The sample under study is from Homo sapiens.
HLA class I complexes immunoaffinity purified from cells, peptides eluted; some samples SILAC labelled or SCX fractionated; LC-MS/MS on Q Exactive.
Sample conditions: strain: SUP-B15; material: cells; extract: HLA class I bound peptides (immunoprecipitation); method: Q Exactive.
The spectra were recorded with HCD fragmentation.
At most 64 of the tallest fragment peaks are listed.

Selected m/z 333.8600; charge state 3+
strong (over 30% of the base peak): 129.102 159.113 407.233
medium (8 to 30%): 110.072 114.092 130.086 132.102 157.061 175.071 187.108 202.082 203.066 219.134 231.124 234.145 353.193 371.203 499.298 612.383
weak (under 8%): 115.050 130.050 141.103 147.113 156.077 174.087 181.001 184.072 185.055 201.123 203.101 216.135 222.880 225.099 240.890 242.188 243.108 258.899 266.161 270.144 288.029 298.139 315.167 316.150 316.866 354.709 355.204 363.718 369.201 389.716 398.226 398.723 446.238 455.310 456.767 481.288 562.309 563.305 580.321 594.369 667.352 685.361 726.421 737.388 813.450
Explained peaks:
  147.113 y(1)+ +K
  234.145 y(2)+ +S
  371.203 y(3)+ +H
  499.298 y(4)+ +K
  612.383 y(5)+ +L
  726.421 y(6)+ +N
  363.718 y(6)++
  813.450 y(7)+ +S
  407.233 y(7)++
  456.767 y(8)++ +V
  187.108 b(2)+ +SV
  129.102 y(1)-H2O+
  130.086 y(1)-NH3+
  216.135 y(2)-H2O+
  353.193 y(3)-H2O+
  481.288 y(4)-H2O+
  594.369 y(5)-H2O+
  354.709 y(6)-H2O++
  355.204 y(6)-NH3++
  398.226 y(7)-H2O++
  398.723 y(7)-NH3++
  159.113 a(2)+
  174.087 int(SN-CO)
  184.072 int(SN-H2O)
  202.082 int(SN)
  225.099 int(HS)
  242.188 int(LK)
  266.161 int(KH)
  315.167 int(SNL)
  110.072 Imm-H
Possible sequences:
#1 SVSNLKHSK, probability 0.99
Mods: none
Matched intensity: 62%
From protein: Centrosomal protein CEP57L1 (CEP57L1, Q8IYX8)
Taxon: Homo sapiens
Observed mass: 998.558 Da
Order not fixed by the main ion series: none